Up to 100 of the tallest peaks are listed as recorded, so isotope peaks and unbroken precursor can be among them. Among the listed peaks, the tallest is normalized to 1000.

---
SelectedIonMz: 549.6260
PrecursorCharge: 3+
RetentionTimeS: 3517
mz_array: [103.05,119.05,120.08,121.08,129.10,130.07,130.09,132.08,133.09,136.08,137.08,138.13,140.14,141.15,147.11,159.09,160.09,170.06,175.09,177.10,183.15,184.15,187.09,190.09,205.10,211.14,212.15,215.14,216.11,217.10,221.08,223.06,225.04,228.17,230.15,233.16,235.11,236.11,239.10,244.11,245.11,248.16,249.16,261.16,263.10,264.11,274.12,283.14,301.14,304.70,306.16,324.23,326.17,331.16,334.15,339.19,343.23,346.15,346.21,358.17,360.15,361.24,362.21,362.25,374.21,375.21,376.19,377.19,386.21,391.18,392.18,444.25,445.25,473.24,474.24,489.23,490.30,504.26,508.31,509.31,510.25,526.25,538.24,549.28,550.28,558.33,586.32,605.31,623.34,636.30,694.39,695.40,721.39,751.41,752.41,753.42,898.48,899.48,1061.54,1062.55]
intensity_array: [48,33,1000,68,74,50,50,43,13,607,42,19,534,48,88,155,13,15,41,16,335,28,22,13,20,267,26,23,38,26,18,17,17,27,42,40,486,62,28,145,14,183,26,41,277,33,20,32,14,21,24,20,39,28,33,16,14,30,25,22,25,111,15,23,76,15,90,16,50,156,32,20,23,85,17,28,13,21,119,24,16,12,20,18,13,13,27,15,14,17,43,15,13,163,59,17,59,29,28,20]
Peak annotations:
147.11,y1 +K
248.16,y2 +T
361.24,y3 +L
508.31,y4 +F
694.39,y5 +W
751.41,y6 +G
898.48,y7 +F
1061.54,y8 +Y
263.10,b2 +DF
376.19,b3 +L
473.24,b4 +P
586.32,b5 +L
129.10,y1-H2O
130.09,y1-NH3
230.15,y2-H2O
343.23,y3-H2O
490.30,y4-H2O
339.19,y5-NH3++
358.17,b3-H2O
235.11,a2
445.25,a4
558.33,a5
177.10,internal FG-CO
183.15,internal LP-CO
205.10,internal FG
211.14,internal LP
215.14,internal LT
216.11,internal GW-CO
233.16,internal FL-CO
244.11,internal GW
261.16,internal FL
306.16,internal WF-CO
324.23,internal LPL
334.15,internal WF
362.21,internal FLT
374.21,internal PLY
391.18,internal FGW
504.26,internal GWFL
538.24,internal FGWF
120.08,F immonium
136.08,Y immonium
159.09,W immonium
121.08,F immonium M+1
137.08,Y immonium M+1
160.09,W immonium M+1
184.15,internal LP-CO M+1
212.15,internal LP M+1
236.11,a2 M+1
245.11,internal GW M+1
249.16,y2 M+1
264.11,b2 M+1
362.25,y3 M+1
375.21,internal PLY M+1
377.19,b3 M+1
392.18,internal FGW M+1
474.24,b4 M+1
509.31,y4 M+1
695.40,y5 M+1
752.41,y6 M+1
753.42,y6 M+2
899.48,y7 M+1
1062.55,y8 M+1
Plausible peptides:
1. DFLPLYFGWFLTK (99%)
Theoretical neutral mass: 1645.8545 Da
Error: +1.0 ppm
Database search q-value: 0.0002
From protein: 2',3'-cyclic-nucleotide 3'-phosphodiesterase (Cnp, P16330)
Organism: Mus musculus
Neutral mass: 1645.856 Da
Residues whose order the peaks leave open: D1-F2

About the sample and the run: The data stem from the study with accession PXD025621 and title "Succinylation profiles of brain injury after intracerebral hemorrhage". Sample origin: Mus musculus. Proteolysis was carried out with trypsin. Instrument and fragmentation method: Q Exactive HF, HCD.